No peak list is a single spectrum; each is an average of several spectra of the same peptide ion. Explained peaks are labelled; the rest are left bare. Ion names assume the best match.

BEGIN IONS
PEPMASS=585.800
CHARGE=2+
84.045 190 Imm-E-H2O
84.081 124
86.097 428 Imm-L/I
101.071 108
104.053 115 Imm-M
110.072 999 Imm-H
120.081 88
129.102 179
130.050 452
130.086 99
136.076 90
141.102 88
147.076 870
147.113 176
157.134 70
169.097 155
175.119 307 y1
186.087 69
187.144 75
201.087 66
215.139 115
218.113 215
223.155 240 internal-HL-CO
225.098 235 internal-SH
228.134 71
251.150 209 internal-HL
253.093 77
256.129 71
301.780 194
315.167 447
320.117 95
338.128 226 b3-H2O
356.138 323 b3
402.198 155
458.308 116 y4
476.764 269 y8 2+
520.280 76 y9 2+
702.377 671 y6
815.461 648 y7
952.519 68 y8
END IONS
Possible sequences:
  MSHLDEVIAR, 99%
Modified residues: none; Formula: C49H83N15O16S; Calculated monoisotopic mass: 1169.5863 Da; Intensity explained: 55%; Organism: Escherichia coli; Stretches of unproven order: D5-E6, V7-A9

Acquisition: Species sampled: Escherichia coli. Fragmentation | HCD.